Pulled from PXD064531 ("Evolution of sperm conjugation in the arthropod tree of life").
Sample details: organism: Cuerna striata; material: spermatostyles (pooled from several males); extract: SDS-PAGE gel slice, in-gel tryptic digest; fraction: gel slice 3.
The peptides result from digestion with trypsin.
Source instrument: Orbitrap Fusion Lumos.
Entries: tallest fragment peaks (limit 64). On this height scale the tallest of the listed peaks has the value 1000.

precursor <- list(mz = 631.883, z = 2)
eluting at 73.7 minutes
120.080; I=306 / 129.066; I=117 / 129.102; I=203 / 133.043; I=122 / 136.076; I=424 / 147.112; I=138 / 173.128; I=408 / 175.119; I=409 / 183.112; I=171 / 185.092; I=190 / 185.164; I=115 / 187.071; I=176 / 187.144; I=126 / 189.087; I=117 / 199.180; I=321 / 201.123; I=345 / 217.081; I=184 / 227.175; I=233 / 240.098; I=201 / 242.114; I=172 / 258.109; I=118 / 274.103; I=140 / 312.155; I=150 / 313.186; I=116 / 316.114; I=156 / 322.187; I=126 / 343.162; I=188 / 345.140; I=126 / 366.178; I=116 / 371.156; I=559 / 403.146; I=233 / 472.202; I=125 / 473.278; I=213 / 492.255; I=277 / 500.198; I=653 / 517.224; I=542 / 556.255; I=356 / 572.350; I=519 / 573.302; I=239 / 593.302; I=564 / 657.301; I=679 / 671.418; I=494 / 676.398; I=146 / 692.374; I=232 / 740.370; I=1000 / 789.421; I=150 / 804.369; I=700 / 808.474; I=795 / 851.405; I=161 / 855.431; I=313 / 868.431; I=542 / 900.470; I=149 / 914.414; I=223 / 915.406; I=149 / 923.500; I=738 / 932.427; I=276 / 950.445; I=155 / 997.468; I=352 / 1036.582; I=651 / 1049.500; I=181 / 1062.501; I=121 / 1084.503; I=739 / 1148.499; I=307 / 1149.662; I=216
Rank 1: LLLDHVVLGQR, probability 0.99
PTMs: none; Chemical formula: C57H99N17O15; Calculated monoisotopic mass: 1261.7507 Da; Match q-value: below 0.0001
What each peak is:
120.080; I=306 (n/a) / 129.066; I=117 (n/a) / 129.102; I=203 (n/a) / 133.043; I=122 (n/a) / 136.076; I=424 (n/a) / 147.112; I=138 (n/a) / 173.128; I=408 (n/a) / 175.119; I=409 (y(1)) / 183.112; I=171 (n/a) / 185.092; I=190 (n/a) / 185.164; I=115 (n/a) / 187.071; I=176 (n/a) / 187.144; I=126 (n/a) / 189.087; I=117 (n/a) / 199.180; I=321 (a(2)) / 201.123; I=345 (n/a) / 217.081; I=184 (n/a) / 227.175; I=233 (b(2)) / 240.098; I=201 (n/a) / 242.114; I=172 (n/a) / 258.109; I=118 (n/a) / 274.103; I=140 (n/a) / 312.155; I=150 (n/a) / 313.186; I=116 (n/a) / 316.114; I=156 (n/a) / 322.187; I=126 (n/a) / 343.162; I=188 (n/a) / 345.140; I=126 (n/a) / 366.178; I=116 (LDH internal) / 371.156; I=559 (n/a) / 403.146; I=233 (n/a) / 472.202; I=125 (n/a) / 473.278; I=213 (y(4)) / 492.255; I=277 (n/a) / 500.198; I=653 (n/a) / 517.224; I=542 (n/a) / 556.255; I=356 (n/a) / 572.350; I=519 (y(5)) / 573.302; I=239 (n/a) / 593.302; I=564 (n/a) / 657.301; I=679 (n/a) / 671.418; I=494 (y(6)) / 676.398; I=146 (n/a) / 692.374; I=232 (n/a) / 740.370; I=1000 (n/a) / 789.421; I=150 (n/a) / 804.369; I=700 (n/a) / 808.474; I=795 (y(7)) / 851.405; I=161 (n/a) / 855.431; I=313 (n/a) / 868.431; I=542 (n/a) / 900.470; I=149 (n/a) / 914.414; I=223 (n/a) / 915.406; I=149 (n/a) / 923.500; I=738 (y(8)) / 932.427; I=276 (n/a) / 950.445; I=155 (n/a) / 997.468; I=352 (n/a) / 1036.582; I=651 (y(9)) / 1049.500; I=181 (n/a) / 1062.501; I=121 (n/a) / 1084.503; I=739 (n/a) / 1148.499; I=307 (n/a) / 1149.662; I=216 (y(10))